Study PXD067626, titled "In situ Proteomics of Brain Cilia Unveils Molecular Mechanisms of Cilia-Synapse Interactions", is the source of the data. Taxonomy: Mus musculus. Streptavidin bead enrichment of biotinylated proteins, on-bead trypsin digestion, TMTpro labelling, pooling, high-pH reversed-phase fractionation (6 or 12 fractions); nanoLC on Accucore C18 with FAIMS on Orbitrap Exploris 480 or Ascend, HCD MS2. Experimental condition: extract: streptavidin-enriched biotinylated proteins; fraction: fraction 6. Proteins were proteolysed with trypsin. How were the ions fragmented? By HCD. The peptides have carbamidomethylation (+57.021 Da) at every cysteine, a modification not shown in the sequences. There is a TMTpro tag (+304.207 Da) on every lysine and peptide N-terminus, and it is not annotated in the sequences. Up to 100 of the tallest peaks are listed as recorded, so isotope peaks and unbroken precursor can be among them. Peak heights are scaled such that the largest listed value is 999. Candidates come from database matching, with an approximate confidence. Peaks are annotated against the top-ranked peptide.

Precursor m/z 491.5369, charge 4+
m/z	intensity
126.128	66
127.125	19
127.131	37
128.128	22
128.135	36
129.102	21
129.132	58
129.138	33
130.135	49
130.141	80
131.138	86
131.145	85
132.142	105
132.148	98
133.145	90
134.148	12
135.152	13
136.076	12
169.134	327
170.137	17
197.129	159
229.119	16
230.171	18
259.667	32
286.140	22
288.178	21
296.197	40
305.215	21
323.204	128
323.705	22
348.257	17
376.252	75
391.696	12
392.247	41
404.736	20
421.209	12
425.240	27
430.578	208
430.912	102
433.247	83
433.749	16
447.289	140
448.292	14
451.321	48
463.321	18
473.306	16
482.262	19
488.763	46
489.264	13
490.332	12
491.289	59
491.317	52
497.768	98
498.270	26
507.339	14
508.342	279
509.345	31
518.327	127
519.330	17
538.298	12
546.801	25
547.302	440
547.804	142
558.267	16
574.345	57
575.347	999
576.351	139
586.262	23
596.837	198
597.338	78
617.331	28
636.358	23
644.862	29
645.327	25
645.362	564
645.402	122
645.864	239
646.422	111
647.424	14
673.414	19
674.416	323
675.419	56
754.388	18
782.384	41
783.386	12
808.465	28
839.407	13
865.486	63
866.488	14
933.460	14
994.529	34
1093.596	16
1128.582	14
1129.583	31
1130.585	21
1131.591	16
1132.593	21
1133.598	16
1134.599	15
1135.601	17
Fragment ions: 451.321 -> y1 +K, 508.342 -> y2 +G, 645.402 -> y3 +H, 323.204 -> y3++, 808.465 -> y4 +Y, 404.736 -> y4++, 865.486 -> y5 +G, 433.247 -> y5++, 994.529 -> y6 +E, 497.768 -> y6++, 1093.596 -> y7 +V, 547.302 -> y7++, 596.837 -> y8++ +V, 645.362 -> y9++ +P, 430.578 -> y9+++, 376.252 -> b1 +A, 447.289 -> b2 +A, 518.327 -> b3 +A, 575.347 -> b4 +G, 674.416 -> b5 +V, 490.332 -> y2-H2O, 488.763 -> y6-H2O++, 538.298 -> y7-H2O++, 636.358 -> y9-H2O++, 348.257 -> a1, 646.422 -> a5, 169.134 -> int(VP-CO), 197.129 -> int(VP), 229.119 -> int(VE), 286.140 -> int(VEG), 296.197 -> int(VPV), 425.240 -> int(PVVE), 482.262 -> int(PVVEG), 645.327 -> int(PVVEGY), 136.076 -> immonium Y, 305.215 -> whole tag, 126.128 -> reporter ion, 127.125 -> reporter ion, 127.131 -> reporter ion, 128.128 -> reporter ion, 128.135 -> reporter ion, 129.132 -> reporter ion, 129.138 -> reporter ion, 130.135 -> reporter ion, 130.141 -> reporter ion, 131.138 -> reporter ion, 131.145 -> reporter ion, 132.142 -> reporter ion, 132.148 -> reporter ion, 133.145 -> reporter ion, 134.148 -> reporter ion, 135.152 -> reporter ion, 170.137 -> int(VP-CO) isotope, 323.705 -> y3++ isotope, 430.912 -> y9+++ isotope, 433.749 -> y5++ isotope, 448.292 -> b2 isotope, 489.264 -> y6-H2O++ isotope, 498.270 -> y6++ isotope, 509.345 -> y2 isotope, 519.330 -> b3 isotope, 547.804 -> y7++ isotope, 576.351 -> b4 isotope, 597.338 -> y8++ isotope, 645.864 -> y9++ isotope, 647.424 -> a5 isotope, 675.419 -> b5 isotope, 866.488 -> y5 isotope
What it could be: {"AAAGVPVVEGYHGK": "almost certain"}
Mods: only the fixed ones
Molecular formula: C77[13C]14H145N19[15N]4O24
Explained intensity: 90%
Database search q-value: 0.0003
From protein: Methylcrotonoyl-CoA carboxylase subunit alpha, mitochondrial (Mccc1, Q99MR8)
Protein positions: 167-180
Species: Mus musculus
Neutral mass: 1962.118 Da